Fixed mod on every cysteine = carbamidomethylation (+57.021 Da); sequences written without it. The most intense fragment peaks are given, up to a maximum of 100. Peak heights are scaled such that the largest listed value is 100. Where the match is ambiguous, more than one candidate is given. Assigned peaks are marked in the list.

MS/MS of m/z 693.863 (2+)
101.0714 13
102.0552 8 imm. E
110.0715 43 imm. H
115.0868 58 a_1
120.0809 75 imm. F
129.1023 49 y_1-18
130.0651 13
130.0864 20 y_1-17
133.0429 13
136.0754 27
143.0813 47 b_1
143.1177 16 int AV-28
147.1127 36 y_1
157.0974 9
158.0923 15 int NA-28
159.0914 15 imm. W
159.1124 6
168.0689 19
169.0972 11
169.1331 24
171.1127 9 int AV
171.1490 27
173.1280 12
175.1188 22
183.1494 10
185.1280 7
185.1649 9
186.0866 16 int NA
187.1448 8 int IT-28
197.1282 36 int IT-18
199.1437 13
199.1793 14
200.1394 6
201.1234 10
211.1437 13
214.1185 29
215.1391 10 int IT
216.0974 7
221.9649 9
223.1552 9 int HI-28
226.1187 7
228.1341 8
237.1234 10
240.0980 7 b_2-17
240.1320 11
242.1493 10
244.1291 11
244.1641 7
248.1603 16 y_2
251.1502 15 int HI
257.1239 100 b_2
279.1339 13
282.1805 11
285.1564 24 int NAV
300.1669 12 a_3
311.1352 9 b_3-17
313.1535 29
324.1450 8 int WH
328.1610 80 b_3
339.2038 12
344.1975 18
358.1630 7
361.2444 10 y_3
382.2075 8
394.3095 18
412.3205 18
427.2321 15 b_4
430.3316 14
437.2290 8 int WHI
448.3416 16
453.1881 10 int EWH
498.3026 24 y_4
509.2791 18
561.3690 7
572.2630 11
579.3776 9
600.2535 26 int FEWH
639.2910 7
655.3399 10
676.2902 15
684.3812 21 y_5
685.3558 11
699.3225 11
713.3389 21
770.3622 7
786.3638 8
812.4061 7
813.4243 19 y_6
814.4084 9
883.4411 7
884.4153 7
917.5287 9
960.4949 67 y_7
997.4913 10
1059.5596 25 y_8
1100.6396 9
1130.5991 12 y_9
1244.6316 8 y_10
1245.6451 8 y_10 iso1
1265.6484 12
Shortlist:
1) [Carbamyl]-VNAVFEWHITK, confident, 99%
Elemental formula: C65H95N17O17
Theoretical neutral mass: 1385.7092 Da
Share of listed intensity explained: 57%
Cleavages seen: 10 of 10
Protein: Peroxisomal multifunctional enzyme type 2 (HSD17B4, P51659)
Protein positions: 646-656
Protein's organism: Homo sapiens
Order not shown by the fragments: none

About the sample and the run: Organism of origin: Homo sapiens. Experimental condition: material: liver tissue; method: LC-MS/MS, Q Exactive HF. Digestion enzyme: trypsin. Fragmentation used: HCD.